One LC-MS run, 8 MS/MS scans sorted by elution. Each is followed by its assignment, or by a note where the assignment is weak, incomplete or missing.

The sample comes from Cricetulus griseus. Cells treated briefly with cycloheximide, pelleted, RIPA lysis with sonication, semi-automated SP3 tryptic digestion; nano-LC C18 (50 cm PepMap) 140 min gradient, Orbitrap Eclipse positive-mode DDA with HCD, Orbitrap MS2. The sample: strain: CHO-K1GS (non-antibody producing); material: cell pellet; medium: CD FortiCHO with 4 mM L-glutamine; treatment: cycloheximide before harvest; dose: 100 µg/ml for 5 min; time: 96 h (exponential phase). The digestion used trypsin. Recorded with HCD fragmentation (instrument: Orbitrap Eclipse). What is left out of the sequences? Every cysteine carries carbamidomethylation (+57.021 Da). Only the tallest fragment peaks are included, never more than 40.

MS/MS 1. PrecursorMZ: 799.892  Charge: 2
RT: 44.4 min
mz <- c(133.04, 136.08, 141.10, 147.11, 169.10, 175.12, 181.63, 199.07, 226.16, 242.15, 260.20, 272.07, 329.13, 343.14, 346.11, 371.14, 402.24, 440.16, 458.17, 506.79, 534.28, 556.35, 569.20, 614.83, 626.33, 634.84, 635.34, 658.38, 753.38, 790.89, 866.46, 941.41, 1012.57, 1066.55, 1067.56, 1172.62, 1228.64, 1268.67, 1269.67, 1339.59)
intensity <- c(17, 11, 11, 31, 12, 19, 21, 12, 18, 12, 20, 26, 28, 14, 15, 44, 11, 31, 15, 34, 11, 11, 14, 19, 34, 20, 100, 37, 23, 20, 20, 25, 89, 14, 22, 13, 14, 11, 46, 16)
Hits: {"CQ(-17.03)VSEPKEPETAIK": 0.75}
Annotation:
147.11  y(1)
260.20  y(2)
658.38  y(6)
1012.57  y(9)
506.79  y(9) 2+
1228.64  y(11)
614.83  y(11) 2+
272.07  b(2)
371.14  b(3)
458.17  b(4)
941.41  b(8)
1339.59  b(12)
440.16  b(4)-H2O
569.20  b(5)-H2O
133.04  a(1)
343.14  a(3)
790.89  p-H2O 2+
226.16  internal PK

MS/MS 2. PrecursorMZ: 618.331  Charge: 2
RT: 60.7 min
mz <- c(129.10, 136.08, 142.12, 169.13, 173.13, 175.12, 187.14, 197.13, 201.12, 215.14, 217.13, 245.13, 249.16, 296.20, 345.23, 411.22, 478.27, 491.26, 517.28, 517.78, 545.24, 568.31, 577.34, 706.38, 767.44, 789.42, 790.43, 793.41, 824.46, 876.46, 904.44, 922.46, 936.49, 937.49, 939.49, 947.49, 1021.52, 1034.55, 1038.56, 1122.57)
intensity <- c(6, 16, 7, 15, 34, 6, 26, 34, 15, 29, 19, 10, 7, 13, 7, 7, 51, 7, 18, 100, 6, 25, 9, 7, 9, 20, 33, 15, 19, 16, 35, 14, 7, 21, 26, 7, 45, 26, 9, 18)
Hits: {"ITVT(+27.99)SEVPFSK": 0.85}
PTMs: formylation on T4
Intensity explained: 38%
Annotation:
478.27  y(4)
577.34  y(5)
706.38  y(6)
793.41  y(7)
922.46  y(8)
1021.52  y(9)
1122.57  y(10)
215.14  b(2)
129.10  y(1)-H2O
904.44  y(8)-H2O
197.13  b(2)-H2O
296.20  b(3)-H2O
187.14  a(2)

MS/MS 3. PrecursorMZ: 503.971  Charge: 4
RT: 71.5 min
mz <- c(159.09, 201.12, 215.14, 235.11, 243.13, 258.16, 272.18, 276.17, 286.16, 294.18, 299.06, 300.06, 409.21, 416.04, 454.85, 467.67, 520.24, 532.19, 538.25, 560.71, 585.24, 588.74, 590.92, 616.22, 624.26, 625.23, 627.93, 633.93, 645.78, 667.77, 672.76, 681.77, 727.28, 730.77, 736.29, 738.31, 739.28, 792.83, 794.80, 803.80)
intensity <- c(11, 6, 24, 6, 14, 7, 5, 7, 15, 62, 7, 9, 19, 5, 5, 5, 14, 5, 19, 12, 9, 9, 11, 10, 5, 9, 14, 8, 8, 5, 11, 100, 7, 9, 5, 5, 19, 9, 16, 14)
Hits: {"IEWLESHQDADIEDFK plus a calcium ion in place of two protons (+37.947 Da), site not determined": 0.90}
Annotation:
294.18  y(2)
409.21  y(3)
538.25  y(4)
736.29  y(12) 2+
792.83  y(13) 2+
590.92  y(14) 3+
633.93  y(15) 3+
243.13  b(2)
588.74  b(9) 2+
624.26  b(10) 2+
681.77  b(11) 2+
738.31  b(12) 2+
276.17  y(2)-H2O
520.24  y(4)-H2O
727.28  y(12)-H2O 2+
672.76  b(11)-H2O 2+
215.14  a(2)
159.09  imm(W)

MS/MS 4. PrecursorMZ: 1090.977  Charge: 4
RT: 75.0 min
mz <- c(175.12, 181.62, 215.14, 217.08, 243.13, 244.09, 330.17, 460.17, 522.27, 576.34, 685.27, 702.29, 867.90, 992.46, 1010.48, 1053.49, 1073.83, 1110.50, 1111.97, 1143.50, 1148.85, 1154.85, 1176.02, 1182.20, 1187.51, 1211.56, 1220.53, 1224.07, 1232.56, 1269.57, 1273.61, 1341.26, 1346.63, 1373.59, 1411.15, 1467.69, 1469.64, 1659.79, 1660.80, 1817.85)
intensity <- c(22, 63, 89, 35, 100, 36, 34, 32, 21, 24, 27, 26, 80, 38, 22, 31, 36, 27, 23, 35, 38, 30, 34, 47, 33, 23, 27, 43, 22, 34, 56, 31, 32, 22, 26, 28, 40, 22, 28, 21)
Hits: {"LESENEVDETS(+79.97)DIENLLKEDEDHKEENSSSMETSGALK": 0.65, "LESENEVDET(+79.97)SDIENLLKEDEDHKEENSSSMETSGALK": 0.20}
Annotation under the best match:
576.34  y(6)
1010.48  y(10)
1211.56  y(12)
1469.64  y(14)
867.90  y(16) 2+
1111.97  y(20) 2+
1176.02  y(21) 2+
1232.56  y(22) 2+
1187.51  y(31) 3+
1220.53  y(32) 3+
1373.59  y(36) 3+
243.13  b(2)
330.17  b(3)
702.29  b(6)
685.27  b(6)-NH3
215.14  a(2)
217.08  internal ES
244.09  internal EN
460.17  internal ESEN

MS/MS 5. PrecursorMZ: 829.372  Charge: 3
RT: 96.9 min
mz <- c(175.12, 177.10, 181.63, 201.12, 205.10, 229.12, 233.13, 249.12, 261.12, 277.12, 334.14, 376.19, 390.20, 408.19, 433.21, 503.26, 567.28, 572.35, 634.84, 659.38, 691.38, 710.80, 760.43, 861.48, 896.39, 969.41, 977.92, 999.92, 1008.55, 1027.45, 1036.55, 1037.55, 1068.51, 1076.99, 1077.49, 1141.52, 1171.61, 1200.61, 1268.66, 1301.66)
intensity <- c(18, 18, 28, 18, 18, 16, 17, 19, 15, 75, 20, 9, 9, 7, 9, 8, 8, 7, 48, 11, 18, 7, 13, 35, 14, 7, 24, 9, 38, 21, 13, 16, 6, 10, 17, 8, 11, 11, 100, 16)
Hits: {"GFEVVYMTEPIDEYCVQQLK and a calcium ion in place of two protons (+37.947 Da), position not fixed by the fragments": 0.40}
Annotation:
896.39  y(14) 2+
977.92  y(15) 2+
1027.45  y(16) 2+
1076.99  y(17) 2+
1141.52  y(18) 2+
205.10  b(2)
334.14  b(3)
433.21  b(4)
969.41  y(15)-NH3 2+
177.10  a(2)
1077.49  y(17) 2+ isotope

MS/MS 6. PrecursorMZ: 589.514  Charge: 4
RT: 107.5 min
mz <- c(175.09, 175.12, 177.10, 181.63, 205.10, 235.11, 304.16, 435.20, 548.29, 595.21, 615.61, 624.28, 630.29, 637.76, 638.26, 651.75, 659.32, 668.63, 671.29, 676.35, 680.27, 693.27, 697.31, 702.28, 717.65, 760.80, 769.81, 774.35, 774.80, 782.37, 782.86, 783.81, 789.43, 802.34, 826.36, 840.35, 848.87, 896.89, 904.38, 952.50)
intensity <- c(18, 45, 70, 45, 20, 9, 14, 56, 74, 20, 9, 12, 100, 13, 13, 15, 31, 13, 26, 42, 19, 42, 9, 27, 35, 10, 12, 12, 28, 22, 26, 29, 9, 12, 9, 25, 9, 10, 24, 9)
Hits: {"GFFDPNTEENLTYLQLMER and a calcium ion in place of two protons (+37.947 Da), position not fixed by the fragments": 0.40}
Annotation:
175.12  y(1)
304.16  y(2)
435.20  y(3)
548.29  y(4)
676.35  y(5)
789.43  y(6)
952.50  y(7)
205.10  b(2)
659.32  y(5)-NH3
177.10  a(2)

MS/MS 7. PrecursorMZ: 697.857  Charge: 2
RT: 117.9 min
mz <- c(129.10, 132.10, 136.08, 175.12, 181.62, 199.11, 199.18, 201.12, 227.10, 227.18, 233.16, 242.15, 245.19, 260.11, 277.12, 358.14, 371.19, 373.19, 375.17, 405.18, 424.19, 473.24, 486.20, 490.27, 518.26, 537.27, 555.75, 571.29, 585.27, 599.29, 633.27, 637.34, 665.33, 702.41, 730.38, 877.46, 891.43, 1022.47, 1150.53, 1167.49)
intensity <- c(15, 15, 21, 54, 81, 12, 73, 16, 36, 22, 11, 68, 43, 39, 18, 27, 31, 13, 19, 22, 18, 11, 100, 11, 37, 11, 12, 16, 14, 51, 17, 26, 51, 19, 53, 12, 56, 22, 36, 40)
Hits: {"LQEFFPEMQIL": 0.99}
PTMs: none
Intensity explained: 57%
Annotation:
132.10  y(1)
245.19  y(2)
730.38  y(6)
877.46  y(7)
242.15  b(2)
371.19  b(3)
518.26  b(4)
665.33  b(5)
891.43  b(7)
1022.47  b(8)
1150.53  b(9)
227.18  y(2)-H2O
490.27  a(4)
637.34  a(5)
358.14  internal PEM
373.19  internal MQI
405.18  internal QEF
424.19  internal EFF
486.20  internal PEMQ
599.29  internal PEMQI

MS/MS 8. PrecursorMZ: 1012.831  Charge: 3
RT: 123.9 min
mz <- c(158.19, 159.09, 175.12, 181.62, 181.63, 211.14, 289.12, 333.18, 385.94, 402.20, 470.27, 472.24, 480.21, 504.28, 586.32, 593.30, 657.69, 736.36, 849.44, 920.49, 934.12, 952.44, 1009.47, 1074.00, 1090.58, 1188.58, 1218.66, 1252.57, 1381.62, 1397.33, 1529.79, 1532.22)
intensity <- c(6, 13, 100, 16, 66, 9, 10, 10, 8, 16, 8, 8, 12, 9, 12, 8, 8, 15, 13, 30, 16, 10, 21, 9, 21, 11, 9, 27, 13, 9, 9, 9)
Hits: {"SSNLLAVETAGLEEQLQGWGEVMLM(+15.99)ADK isolated at M+1": 0.70, "SSNLLAVETAGLEEQLQ(+0.98)GWGEVMLM(+15.99)ADK": 0.15}
Annotation under the best match:
333.18  y(3)
480.21  y(4)
593.30  y(5)
952.44  y(8)
1009.47  y(9)
1252.57  y(11)
289.12  b(3)
402.20  b(4)
586.32  b(6)
1188.58  y(11)-CH4SO
159.09  imm(W)